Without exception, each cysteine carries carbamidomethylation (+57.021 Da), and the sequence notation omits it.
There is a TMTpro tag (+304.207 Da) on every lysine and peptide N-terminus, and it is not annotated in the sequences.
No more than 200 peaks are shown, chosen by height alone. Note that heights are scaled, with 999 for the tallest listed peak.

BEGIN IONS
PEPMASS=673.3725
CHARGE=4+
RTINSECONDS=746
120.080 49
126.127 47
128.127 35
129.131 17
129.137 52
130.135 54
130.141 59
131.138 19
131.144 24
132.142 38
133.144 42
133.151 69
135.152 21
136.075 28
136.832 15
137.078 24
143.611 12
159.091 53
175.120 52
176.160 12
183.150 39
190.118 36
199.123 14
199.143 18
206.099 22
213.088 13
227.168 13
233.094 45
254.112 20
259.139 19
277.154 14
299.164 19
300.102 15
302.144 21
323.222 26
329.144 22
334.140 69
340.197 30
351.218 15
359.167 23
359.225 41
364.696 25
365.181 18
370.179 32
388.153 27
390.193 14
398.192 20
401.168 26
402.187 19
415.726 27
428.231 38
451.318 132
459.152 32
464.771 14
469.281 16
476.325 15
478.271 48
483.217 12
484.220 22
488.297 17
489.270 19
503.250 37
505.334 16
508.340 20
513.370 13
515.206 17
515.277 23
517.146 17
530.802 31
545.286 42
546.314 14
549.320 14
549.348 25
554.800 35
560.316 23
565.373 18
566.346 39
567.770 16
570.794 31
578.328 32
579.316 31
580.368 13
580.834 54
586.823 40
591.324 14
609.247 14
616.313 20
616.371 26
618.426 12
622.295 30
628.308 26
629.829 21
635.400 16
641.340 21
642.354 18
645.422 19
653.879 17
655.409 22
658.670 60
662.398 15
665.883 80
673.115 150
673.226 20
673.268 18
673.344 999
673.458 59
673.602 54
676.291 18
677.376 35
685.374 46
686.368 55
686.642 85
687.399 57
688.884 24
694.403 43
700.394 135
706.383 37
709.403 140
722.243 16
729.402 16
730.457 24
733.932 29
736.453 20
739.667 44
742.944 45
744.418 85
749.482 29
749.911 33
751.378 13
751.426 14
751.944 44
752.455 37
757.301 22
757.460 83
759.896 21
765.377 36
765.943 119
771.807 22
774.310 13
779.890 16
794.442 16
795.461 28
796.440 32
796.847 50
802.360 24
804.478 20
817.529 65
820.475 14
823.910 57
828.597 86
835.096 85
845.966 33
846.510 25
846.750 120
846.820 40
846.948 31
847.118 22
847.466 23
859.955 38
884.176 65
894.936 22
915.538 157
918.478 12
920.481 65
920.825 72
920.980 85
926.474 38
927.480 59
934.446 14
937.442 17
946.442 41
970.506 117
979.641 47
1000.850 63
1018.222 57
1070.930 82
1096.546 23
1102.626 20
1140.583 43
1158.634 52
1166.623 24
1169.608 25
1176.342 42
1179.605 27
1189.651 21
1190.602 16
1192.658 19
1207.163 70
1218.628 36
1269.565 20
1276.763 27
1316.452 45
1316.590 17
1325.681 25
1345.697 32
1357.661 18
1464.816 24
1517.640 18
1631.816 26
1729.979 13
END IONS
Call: RDLVLSGDLGSLYAMTQDK
ID confidence: 0.99
Elemental formula: C105[13C]14H198N26[15N]4O37S
Calculated mass: 2689.4606 Da
Error: +0.1 ppm
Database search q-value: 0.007
From protein: Plexin-B2 (PLXNB2, O15031)
Protein's organism: Homo sapiens
Neutral mass: 2689.461 Da
Order not shown by the fragments: R1-D8, L9-G10, A14-M15
Annotated peaks:
y1	451.318
y2	566.346
y3	694.403
y4	795.461
b8++	580.834
b10++	665.883
b11++	709.403
b12++	765.943
b13++	847.466
y2-NH3	549.320
y3-NH3	677.376
b11-H2O++	700.394
imm. Y	136.075
reporter ion	126.127
reporter ion	128.127
reporter ion	129.131
reporter ion	129.137
reporter ion	130.135
reporter ion	130.141
reporter ion	131.138
reporter ion	131.144
reporter ion	132.142
reporter ion	133.144
reporter ion	133.151
reporter ion	135.152

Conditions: Material from Homo sapiens was analysed. Recorded for this sample: run type: fraction series; material: spinal cord tissue; extract: high-pH reversed-phase peptide fraction; fraction: 06. Protease: trypsin. Spectra were acquired by HCD fragmentation; the instrument was Orbitrap Astral.